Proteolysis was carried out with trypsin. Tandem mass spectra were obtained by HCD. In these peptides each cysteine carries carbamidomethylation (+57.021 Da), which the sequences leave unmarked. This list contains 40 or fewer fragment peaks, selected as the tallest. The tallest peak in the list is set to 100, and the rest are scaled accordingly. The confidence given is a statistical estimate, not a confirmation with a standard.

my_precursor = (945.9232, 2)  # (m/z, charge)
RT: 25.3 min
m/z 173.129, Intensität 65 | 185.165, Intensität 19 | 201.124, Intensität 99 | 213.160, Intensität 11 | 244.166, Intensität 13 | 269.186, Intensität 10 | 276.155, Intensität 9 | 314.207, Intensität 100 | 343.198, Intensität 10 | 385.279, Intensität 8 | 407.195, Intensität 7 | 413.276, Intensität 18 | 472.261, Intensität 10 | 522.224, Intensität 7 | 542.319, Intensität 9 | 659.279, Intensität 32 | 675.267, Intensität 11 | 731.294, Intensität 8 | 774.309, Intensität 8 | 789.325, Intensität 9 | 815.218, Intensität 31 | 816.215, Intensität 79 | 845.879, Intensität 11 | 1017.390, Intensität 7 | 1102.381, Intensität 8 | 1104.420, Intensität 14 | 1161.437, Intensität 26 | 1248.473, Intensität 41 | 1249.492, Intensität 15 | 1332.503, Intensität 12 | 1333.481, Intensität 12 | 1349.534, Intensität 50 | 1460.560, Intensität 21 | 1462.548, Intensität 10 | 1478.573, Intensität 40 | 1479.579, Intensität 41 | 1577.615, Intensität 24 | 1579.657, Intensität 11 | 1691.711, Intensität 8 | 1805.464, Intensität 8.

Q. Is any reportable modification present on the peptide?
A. No, none.

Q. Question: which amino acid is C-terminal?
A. K (lysine).

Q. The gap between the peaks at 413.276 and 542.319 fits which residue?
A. Difference 129.043, in line with glutamate (E) (residue mass 129.043).

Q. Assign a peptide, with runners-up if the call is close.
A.
1. SILVETSGSNEDHDMEK	0.99

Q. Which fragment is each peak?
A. 173.13 is a2, 185.17 is internal LV-CO, 201.12 is b2, 213.16 is internal LV, 276.16 is y2, 314.21 is b3, 385.28 is a4, 407.20 is y3, 413.28 is b4, 522.22 is y4, 542.32 is b5, 659.28 is y5, 675.27 is y12 2+, 774.31 is y6, 789.33 is y14 2+, 1017.39 is y8, 1104.42 is y9, 1161.44 is y10, 1248.47 is y11, 1332.50 is y12-NH3, 1349.53 is y12, 1460.56 is y13-H2O, 1478.57 is y13, 1479.58 is y13 M+1

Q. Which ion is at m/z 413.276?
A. mz=413.276; ion=b4; description=the first 4 residues (SILV), charge 1+

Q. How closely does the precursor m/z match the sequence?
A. From the calculated m/z, 945.9229, an error of +0.3 ppm follows.

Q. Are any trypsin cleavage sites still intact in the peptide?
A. Zero missed sites.